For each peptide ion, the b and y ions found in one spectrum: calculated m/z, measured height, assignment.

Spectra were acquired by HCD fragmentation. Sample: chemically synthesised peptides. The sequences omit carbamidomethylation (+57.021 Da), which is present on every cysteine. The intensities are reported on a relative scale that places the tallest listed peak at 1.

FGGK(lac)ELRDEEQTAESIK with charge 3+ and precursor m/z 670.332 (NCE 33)
[147.113,0.208] "y1+"
[205.097,0.205] "b2+"
[260.197,0.081] "y2+"
[262.119,0.040] "b3+"
[324.682,0.008] "y6++"
[347.229,0.182] "y3+"
[462.235,0.040] "b4+"
[476.271,0.075] "y4+"
[488.248,0.017] "b8++"
[547.309,0.080] "y5+"
[552.770,0.023] "b9++"
[591.277,0.019] "b5+"
[617.291,0.031] "b10++"
[648.356,0.164] "y6+"
[653.318,0.084] "y11++"
[681.320,0.025] "b11++"
[709.860,0.162] "y12++"
[731.844,0.022] "b12++"
[774.381,0.263] "y13++"
[776.415,0.063] "y7+"
[874.439,0.108] "y14++"
[902.950,0.467] "y15++"
[905.457,0.061] "y8+"
[931.461,1.000] "y16++"
[975.489,0.020] "b8+"
[1034.500,0.027] "y9+"
[1149.527,0.031] "y10+"
[1233.575,0.070] "b10+"
[1361.633,0.023] "b11+"

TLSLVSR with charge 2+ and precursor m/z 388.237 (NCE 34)
[175.119,0.955] "y1+"
[215.139,0.199] "b2+"
[262.151,0.066] "y2+"
[361.219,0.140] "y3+"
[474.303,0.112] "y4+"
[561.336,1.000] "y5+"
[674.420,0.044] "y6+"

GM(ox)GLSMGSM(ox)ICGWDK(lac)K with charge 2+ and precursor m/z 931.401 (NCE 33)
[147.113,0.134] "y1+"
[205.064,0.600] "b2+"
[262.086,1.000] "b3+"
[347.229,0.803] "y2+"
[375.170,0.087] "b4+"
[462.202,0.068] "b5+"
[462.256,0.435] "y3+"
[593.242,0.025] "b6+"
[648.335,0.186] "y4+"
[705.357,0.517] "y5+"
[1269.560,0.122] "y10+"

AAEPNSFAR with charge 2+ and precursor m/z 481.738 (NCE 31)
[143.081,0.657] "b2+"
[175.119,0.207] "y1+"
[240.632,0.007] "y4++"
[246.156,0.133] "y2+"
[272.124,0.080] "b3+"
[297.653,0.018] "y5++"
[346.180,0.429] "y6++"
[369.177,0.072] "b4+"
[393.224,0.144] "y3+"
[480.257,0.179] "y4+"
[594.299,0.169] "y5+"
[691.352,1.000] "y6+"
[788.357,0.012] "b8+"
[820.395,0.109] "y7+"
[891.432,0.010] "y8+"

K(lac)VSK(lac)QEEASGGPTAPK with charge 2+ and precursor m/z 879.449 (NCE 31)
[147.113,0.193] "y1+"
[244.166,1.000] "y2+"
[300.192,0.894] "b2+"
[315.203,0.182] "y3+"
[387.224,0.554] "b3+"
[416.250,0.061] "y4+"
[513.303,0.193] "y5+"
[570.325,0.329] "y6+"
[586.283,0.021] "y12++"
[587.340,0.165] "b4+"
[627.346,0.336] "y7+"
[686.341,0.042] "y13++"
[714.378,0.577] "y8+"
[715.398,0.361] "b5+"
[722.352,0.071] "b13++"
[779.391,0.056] "y15++"
[785.415,0.441] "y9+"
[806.397,0.029] "b15++"
[844.441,0.104] "b6+"
[914.458,0.371] "y10+"
[973.484,0.010] "b7+"
[1043.500,0.613] "y11+"
[1044.521,0.536] "b8+"
[1171.559,0.531] "y12+"
[1245.596,0.029] "b11+"
[1371.675,0.131] "y13+"
[1443.696,0.055] "b13+"
[1458.707,0.673] "y14+"
[1514.733,0.025] "b14+"
[1557.776,0.112] "y15+"

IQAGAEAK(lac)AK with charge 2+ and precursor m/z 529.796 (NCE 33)
[147.113,0.083] "y1+"
[218.150,0.042] "y2+"
[242.150,0.357] "b2+"
[313.187,0.066] "b3+"
[418.266,0.115] "y3+"
[489.303,0.164] "y4+"
[618.346,0.143] "y5+"
[689.383,0.048] "y6+"
[746.404,0.325] "y7+"
[817.441,1.000] "y8+"
[945.500,0.046] "y9+"

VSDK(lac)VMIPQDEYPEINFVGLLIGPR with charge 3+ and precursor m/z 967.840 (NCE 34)
[175.119,0.052] "y1+"
[187.108,0.013] "b2+"
[272.172,0.047] "y2+"
[302.135,0.013] "b3+"
[329.193,0.231] "y3+"
[442.277,0.099] "y4+"
[502.251,0.312] "b4+"
[555.361,0.103] "y5+"
[601.319,0.167] "b5+"
[668.445,0.063] "y6+"
[712.917,0.058] "y13++"
[725.467,0.474] "y7+"
[732.360,0.193] "b6+"
[794.448,0.019] "y14++"
[824.535,0.330] "y8+"
[845.444,0.114] "b7+"
[971.604,0.217] "y9+"
[1029.039,0.035] "y18++"
[1085.647,0.487] "y10+"
[1198.731,0.183] "y11+"
[1314.625,0.018] "b11+"
[1327.773,0.098] "y12+"
[1424.826,1.000] "y13+"
[1477.688,0.014] "b12+"
[1587.889,0.089] "y14+"
[1716.932,0.026] "y15+"
[1831.959,0.055] "y16+"

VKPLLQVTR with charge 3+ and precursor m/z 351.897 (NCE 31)
[175.119,0.727] "y1+"
[188.121,0.021] "y3++"
[219.657,0.010] "b4++"
[228.171,0.235] "b2+"
[252.150,0.087] "y4++"
[276.167,0.701] "y2+"
[276.199,0.038] "b5++"
[308.692,0.032] "y5++"
[325.223,0.007] "b3+"
[375.235,1.000] "y3+"
[413.761,0.275] "y7++"
[438.307,0.094] "b4+"
[440.287,0.006] "b8++"
[477.808,0.363] "y8++"
[503.294,0.812] "y4+"
[551.392,0.065] "b5+"
[616.378,0.335] "y5+"
[679.450,0.060] "b6+"
[729.462,0.115] "y6+"
[826.515,0.135] "y7+"

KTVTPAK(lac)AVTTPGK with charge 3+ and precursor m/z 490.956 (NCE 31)
[147.113,0.426] "y1+"
[204.134,0.201] "y2+"
[230.150,0.100] "b2+"
[264.163,0.017] "b5++"
[301.187,1.000] "y3+"
[301.679,0.009] "y6++"
[399.740,0.082] "b7++"
[402.235,0.203] "y4+"
[430.266,0.201] "b4+"
[503.282,0.380] "y5+"
[521.301,0.040] "y10++"
[571.824,0.033] "y11++"
[598.356,0.171] "b6+"
[602.351,0.423] "y6+"
[634.366,0.021] "b12++"
[673.388,0.546] "y7+"
[798.472,0.095] "b7+"
[869.509,0.151] "b8+"
[873.504,0.077] "y8+"
[944.541,0.031] "y9+"
[968.578,0.024] "b9+"

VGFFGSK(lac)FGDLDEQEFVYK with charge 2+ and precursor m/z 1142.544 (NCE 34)
[147.113,0.510] "y1+"
[157.097,0.193] "b2+"
[304.166,0.730] "b3+"
[310.176,1.000] "y2+"
[409.245,0.361] "y3+"
[556.313,0.756] "y4+"
[614.306,0.236] "b11++"
[685.356,0.283] "y5+"
[795.404,0.185] "b7+"
[813.414,0.236] "y6+"
[942.457,0.408] "y7+"
[942.472,0.408] "b8+"
[1057.484,0.449] "y8+"
[1170.568,0.468] "y9+"
[1285.595,0.207] "y10+"
[1342.616,0.941] "y11+"
[1342.631,0.941] "b12+"
[1489.685,0.848] "y12+"
[1689.801,0.210] "y13+"
[1776.833,0.189] "y14+"
[1833.854,0.166] "y15+"

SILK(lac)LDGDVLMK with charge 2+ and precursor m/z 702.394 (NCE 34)
[147.113,0.428] "y1+"
[201.123,1.000] "b2+"
[278.153,0.277] "y2+"
[314.207,0.689] "b3+"
[391.237,0.311] "y3+"
[490.306,0.202] "y4+"
[514.324,0.081] "b4+"
[545.794,0.099] "y9++"
[662.354,0.312] "y6+"
[777.381,0.677] "y7+"
[890.465,0.985] "y8+"
[1090.581,0.624] "y9+"
[1126.635,0.080] "b10+"
[1203.665,0.385] "y10+"

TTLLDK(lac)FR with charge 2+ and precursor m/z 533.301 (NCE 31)
[203.103,0.438] "b2+"
[316.187,0.078] "b3+"
[322.187,0.094] "y2+"
[375.711,0.043] "y5++"
[429.271,0.010] "b4+"
[432.253,0.036] "y6++"
[446.245,0.030] "b7++"
[522.303,0.335] "y3+"
[637.330,0.743] "y4+"
[744.414,0.007] "b6+"
[750.414,1.000] "y5+"
[863.499,0.694] "y6+"
[964.546,0.054] "y7+"

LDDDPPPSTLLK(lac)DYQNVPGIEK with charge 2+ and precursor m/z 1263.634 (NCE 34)
[147.113,0.049] "y1+"
[229.118,0.093] "b2+"
[276.155,0.128] "y2+"
[446.261,0.057] "y4+"
[459.172,0.065] "b4+"
[543.314,1.000] "y5+"
[556.225,0.053] "b5+"
[642.382,0.055] "y6+"
[653.278,0.067] "b6+"
[1362.690,0.059] "y11+"
[1364.694,0.037] "b12+"

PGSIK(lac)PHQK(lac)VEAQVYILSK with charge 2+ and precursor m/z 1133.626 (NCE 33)
[147.113,0.326] "y1+"
[234.145,0.634] "y2+"
[242.114,0.606] "b3+"
[347.229,0.570] "y3+"
[355.198,0.342] "b4+"
[460.313,0.186] "y4+"
[555.314,0.596] "b5+"
[559.304,0.246] "b9++"
[608.838,0.329] "b10++"
[623.376,0.185] "y5+"
[673.359,0.236] "b11++"
[708.878,0.348] "b12++"
[772.907,1.000] "b13++"
[789.425,0.287] "b7+"
[822.441,0.490] "b14++"
[917.484,0.281] "b8+"
[1117.600,0.392] "b9+"
[1216.668,0.316] "b10+"
[1345.711,0.282] "b11+"
[1416.748,0.298] "b12+"
[1806.938,0.242] "b15+"